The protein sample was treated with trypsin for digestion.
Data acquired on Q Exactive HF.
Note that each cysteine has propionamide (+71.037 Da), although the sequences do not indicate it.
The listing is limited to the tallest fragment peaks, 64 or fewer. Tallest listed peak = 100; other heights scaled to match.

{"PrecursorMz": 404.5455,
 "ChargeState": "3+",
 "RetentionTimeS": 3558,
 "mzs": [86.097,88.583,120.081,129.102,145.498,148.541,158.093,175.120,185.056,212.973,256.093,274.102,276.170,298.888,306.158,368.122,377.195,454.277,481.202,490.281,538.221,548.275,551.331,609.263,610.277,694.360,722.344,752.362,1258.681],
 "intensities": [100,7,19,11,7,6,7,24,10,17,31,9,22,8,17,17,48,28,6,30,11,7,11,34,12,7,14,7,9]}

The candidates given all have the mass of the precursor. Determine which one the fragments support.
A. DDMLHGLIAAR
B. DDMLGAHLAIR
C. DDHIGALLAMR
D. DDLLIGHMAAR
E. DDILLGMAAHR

C
b and y ions with a match: 1 for A, 1 for B, 9 for C, 1 for D and 1 for E.

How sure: 99%
Explained peaks:
86.097 immonium L/I
158.093 y1-NH3+
175.120 y1+
306.158 y2+
368.122 b3+
377.195 y3+
481.202 b4+
490.281 y4+
538.221 b5+
609.263 b6+
722.344 b7+